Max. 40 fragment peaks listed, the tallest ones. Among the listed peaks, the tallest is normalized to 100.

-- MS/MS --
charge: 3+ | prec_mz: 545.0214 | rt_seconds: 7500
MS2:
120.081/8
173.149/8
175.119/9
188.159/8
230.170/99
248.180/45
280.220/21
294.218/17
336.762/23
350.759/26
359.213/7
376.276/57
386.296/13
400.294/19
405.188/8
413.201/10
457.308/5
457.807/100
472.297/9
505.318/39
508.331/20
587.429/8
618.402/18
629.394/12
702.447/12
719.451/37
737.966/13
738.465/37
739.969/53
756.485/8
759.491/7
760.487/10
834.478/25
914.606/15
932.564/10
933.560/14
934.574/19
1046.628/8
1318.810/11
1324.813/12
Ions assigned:
| m/z | ion |
|---|---|
| 376.276 | y1 |
| 505.318 | y2 |
| 618.402 | y3 |
| 719.451 | y4 |
| 834.478 | y5 |
| 1046.628 | y7 |
| 587.429 | b1 |
| 294.218 | b1(2+) |
| 350.759 | b2(2+) |
| 400.294 | b3(2+) |
| 914.606 | b4 |
| 457.807 | b4(2+) |
| 508.331 | b5(2+) |
| 629.394 | b7(2+) |
| 230.170 | whole tag |
Possible identities:
1. (tmt)-K(tmt)LVDTIEK(tmt) 99%
PTMs: a TMT 6/10/11-plex tag on the N-terminus, a TMT 6/10/11-plex tag on K1 and a TMT 6/10/11-plex tag on K8
Elemental formula: C66[13C]12H136N13[15N]3O20
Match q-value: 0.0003
Source protein: Guanylate-binding protein 4 (GBP4, Q96PP9)
Position in protein: 397-404
Order taken from the database: none

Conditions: Organism(s): Homo sapiens. Experimental condition: material: lung tissue; clinical group: never-smoker lung adenocarcinoma without EGFR or ALK alteration; extract: tryptic peptides, high-pH reversed-phase fraction, global proteome; fraction: 15. Cleaved with trypsin. Setup: Q Exactive, HCD.